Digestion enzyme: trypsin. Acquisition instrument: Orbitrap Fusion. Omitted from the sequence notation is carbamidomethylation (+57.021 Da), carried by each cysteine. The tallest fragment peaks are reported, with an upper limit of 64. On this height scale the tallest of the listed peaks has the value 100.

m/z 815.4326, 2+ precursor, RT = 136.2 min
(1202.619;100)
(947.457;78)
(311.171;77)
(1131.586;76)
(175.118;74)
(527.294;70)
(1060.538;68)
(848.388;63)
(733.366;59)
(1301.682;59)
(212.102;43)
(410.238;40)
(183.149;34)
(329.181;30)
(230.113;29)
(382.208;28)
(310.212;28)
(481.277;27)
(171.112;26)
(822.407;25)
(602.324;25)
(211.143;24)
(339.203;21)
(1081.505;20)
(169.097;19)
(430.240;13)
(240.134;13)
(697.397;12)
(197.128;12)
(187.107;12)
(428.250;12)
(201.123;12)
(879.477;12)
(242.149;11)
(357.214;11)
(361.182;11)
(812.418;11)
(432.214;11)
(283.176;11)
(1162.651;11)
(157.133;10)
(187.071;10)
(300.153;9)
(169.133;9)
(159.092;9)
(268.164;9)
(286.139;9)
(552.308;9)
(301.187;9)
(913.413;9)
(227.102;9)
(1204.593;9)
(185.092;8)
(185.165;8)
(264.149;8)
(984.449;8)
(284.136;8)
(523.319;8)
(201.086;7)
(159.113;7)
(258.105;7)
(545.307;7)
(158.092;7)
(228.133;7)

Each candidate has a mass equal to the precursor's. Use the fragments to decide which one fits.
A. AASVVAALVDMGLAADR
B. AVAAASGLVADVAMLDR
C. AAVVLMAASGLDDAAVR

A (AASVVAALVDMGLAADR).

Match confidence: firm, 99%
Labelled peaks:
y12+	1202.619
y9+	947.457
b4-H2O+	311.171
y11+	1131.586
y1+	175.118
y5-H2O+	527.294
y10+	1060.538
y8+	848.388
y7+	733.366
y13+	1301.682
b3-H2O+	212.102
b5-H2O+	410.238
b4+	329.181
b3+	230.113
b6-H2O+	481.277
internal VA	171.112
y6+	602.324
internal SV-H2O	169.097
internal SV	187.107
b5+	428.250
internal VAA	242.149
internal ASVV	357.214
y3+	361.182
y4+	432.214
internal AD	187.071
b7-H2O+	552.308
a4+	301.187
internal SV-CO	159.113
y5+	545.307
y1-NH3+	158.092